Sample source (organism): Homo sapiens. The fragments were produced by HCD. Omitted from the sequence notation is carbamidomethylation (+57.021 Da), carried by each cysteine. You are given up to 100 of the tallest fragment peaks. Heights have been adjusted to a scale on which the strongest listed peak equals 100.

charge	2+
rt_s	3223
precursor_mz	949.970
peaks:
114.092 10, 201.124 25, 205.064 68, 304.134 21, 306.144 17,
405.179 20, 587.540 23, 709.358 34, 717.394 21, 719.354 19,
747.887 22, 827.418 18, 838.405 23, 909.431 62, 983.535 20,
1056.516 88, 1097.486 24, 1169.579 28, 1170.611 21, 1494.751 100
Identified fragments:
y7+: 709.358
y8+ +E: 838.405
y9+ +A: 909.431
y10+ +F: 1056.516
y11+ +L: 1169.579
y14+ +PDL: 1494.751
y14++: 747.887
b2+ +GM(+15.99): 205.064
b3+ +V: 304.134
b4+ +T: 405.179
internal VT: 201.124
internal AAY: 306.144
Assignment: GM(+15.99)VTPDLLFAEGTAAYAR
Match confidence: 0.90
Protein match: Prolyl 3-hydroxylase 1 (P3H1, Q32P28)
Taxon: Homo sapiens
Order not shown by the fragments: G1-M2, P5-L7, G12-R18